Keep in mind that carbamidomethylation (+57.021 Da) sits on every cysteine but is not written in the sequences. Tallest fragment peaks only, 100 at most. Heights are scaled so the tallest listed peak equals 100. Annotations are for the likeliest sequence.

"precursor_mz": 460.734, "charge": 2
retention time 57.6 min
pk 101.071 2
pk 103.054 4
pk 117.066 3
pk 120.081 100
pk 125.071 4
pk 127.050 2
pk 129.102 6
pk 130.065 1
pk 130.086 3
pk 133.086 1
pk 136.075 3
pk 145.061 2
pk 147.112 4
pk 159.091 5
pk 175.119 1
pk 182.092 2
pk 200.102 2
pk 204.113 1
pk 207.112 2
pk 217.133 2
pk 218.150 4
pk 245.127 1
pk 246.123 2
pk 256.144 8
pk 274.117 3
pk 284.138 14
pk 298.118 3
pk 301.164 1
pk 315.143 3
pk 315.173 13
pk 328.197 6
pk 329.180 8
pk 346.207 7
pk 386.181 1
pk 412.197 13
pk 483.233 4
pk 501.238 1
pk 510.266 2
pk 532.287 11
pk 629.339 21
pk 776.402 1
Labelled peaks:
ion	m/z
y1+ +K	147.112
y2+ +A	218.150
y3+ +Q	346.207
y4+ +W	532.287
y5+ +P	629.339
y5++	315.173
y6+ +F	776.402
b2+ +GS	145.061
y1-H2O+	129.102
y1-NH3+	130.086
y3-H2O+	328.197
y3-NH3+	329.180
b2-H2O+	127.050
b3-H2O+	274.117
a2+	117.066
int(QA)	200.102
int(FP-CO)	217.133
int(FP)	245.127
int(PW-CO)	256.144
int(PW)	284.138
int(WQ)	315.143
int(WQA)	386.181
int(PWQ)	412.197
int(PWQA)	483.233
imm(Q)	101.071
imm(F)	120.081
imm(W)	159.091
Peptide call: GSFPWQAK - very high
Modified residues: none
Elemental formula: C44H61N11O11
Matched intensity: 90%
Backbone bonds with an ion: 6 of 7
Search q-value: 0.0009

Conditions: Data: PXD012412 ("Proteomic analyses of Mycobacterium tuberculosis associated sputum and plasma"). Species listed for the study: Mycobacterium tuberculosis and Homo sapiens. Experimental condition: extract: FASP tryptic digest. Proteolysis was carried out with trypsin. Recorded with HCD fragmentation (instrument: Q Exactive).